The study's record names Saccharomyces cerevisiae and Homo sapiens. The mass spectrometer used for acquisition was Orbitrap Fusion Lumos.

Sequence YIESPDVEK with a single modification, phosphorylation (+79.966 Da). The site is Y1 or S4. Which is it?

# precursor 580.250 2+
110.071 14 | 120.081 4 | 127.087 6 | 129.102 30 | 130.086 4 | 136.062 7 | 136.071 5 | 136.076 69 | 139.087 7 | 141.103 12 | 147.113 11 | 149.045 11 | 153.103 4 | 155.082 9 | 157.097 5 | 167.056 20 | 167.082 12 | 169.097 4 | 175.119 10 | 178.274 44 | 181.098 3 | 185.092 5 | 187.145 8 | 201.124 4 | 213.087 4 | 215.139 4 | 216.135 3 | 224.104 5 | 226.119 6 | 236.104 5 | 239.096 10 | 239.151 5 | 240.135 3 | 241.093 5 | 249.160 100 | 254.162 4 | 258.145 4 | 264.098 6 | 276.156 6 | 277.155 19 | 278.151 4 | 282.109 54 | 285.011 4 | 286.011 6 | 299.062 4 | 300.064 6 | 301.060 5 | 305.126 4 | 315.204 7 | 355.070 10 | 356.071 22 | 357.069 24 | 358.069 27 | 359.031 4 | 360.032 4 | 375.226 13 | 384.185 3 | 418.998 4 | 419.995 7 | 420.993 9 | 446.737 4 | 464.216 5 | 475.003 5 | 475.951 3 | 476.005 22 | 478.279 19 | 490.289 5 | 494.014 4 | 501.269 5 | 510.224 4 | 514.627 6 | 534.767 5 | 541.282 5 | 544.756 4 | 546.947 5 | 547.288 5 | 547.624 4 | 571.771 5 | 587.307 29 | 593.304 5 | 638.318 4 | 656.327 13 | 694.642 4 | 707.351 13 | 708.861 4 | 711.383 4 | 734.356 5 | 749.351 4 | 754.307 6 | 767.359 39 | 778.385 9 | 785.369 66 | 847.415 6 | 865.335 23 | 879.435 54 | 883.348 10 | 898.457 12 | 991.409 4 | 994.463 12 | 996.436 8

Checked against b2+ at 277.155, y7+ at 883.348 and y8+ at 996.436: S4 fits, no fit for Y1. With the modification at S4, the peptide reads YIES[+79.9663]PDVEK.

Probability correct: 99%
Ion assignments: y1-H2O+ at 129.102, y1-NH3+ at 130.086, imm Y at 136.076, y1+ at 147.113, a2+ at 249.160, y2-H2O+ at 258.145, y2+ at 276.156, b2+ at 277.155, y3+ at 375.226, y5+ at 587.307, y6-H3PO4+ at 656.327, y6+ at 754.307, y7-H3PO4+ at 785.369, y7-H2O+ at 865.335, y7+ at 883.348, y8-H3PO4+ at 898.457, y8+ at 996.436